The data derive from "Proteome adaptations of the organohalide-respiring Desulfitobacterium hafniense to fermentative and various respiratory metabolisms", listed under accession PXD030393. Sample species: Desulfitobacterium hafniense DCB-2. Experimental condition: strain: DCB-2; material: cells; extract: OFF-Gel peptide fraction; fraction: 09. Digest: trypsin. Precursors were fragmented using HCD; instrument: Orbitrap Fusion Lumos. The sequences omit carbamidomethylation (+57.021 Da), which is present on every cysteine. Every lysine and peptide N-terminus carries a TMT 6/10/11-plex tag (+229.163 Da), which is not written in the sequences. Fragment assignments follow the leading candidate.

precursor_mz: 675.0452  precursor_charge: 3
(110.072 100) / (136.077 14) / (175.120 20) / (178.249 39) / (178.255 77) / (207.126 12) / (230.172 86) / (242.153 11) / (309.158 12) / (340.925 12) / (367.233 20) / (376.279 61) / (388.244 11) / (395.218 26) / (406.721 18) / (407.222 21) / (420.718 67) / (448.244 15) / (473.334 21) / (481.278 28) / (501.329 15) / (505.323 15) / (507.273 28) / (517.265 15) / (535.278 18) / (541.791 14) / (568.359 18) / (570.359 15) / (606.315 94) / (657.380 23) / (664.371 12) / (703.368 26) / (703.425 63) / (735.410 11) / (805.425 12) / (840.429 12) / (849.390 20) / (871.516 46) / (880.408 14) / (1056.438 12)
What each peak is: {"376.279": "y1", "505.323": "y2", "703.425": "y4", "871.516": "y6", "448.244": "b1", "535.278": "b2", "606.315": "b3", "703.368": "b4", "840.429": "b5", "420.718": "b5^2", "517.265": "b2-18", "242.153": "int. IAG", "110.072": "immonium H", "230.172": "intact tag"}
Suggested sequence: W[Dioxidation]SAPHIAGAPAPTEK
Estimated confidence: high
Next best: none in contention
Mods: dioxidation on W1
Elemental formula: C86[13C]8H145N21[15N]2O26
Backbone bonds with an ion: 9 of 14
From protein: Nitrate reductase gamma subunit (Dhaf_0248, B8G0P7)
Organism: Desulfitobacterium hafniense
Residues whose order the peaks leave open: I6-A9, P10-A11, P12-T13